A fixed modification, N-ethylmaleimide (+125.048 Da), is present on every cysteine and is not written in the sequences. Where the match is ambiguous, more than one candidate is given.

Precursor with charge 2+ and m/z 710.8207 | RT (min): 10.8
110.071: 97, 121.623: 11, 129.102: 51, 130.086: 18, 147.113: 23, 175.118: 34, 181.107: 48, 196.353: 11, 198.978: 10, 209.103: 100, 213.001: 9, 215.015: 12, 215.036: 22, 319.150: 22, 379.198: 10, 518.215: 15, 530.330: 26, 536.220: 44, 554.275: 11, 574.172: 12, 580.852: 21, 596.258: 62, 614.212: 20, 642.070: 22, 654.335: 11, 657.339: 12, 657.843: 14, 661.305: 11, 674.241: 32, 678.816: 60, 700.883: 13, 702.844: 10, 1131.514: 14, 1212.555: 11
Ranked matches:
- HAQEWDKM[+15.9949]TMK: moderate
- HAQEWDKMTM[+15.9949]K: very weak
The fragments leave the site open.
From protein: Amine oxidase [flavin-containing] A (Maoa, P21396)
Position in protein: 148-158
Taxon: Rattus norvegicus
Fragment ions, assuming the first: H immonium = 110.071, y1-18 = 129.102, y1-17 = 130.086, y1 = 147.113, a2 = 181.107, b2 = 209.103, b3-18 = 319.150, y3 = 379.198, y5 = 654.335, y9 = 1212.555

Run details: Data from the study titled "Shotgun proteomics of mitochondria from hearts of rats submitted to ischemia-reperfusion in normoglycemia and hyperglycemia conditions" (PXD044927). Biological source: Rattus norvegicus. Peptides were produced with trypsin as the protease. Which instrument? Q Exactive HF.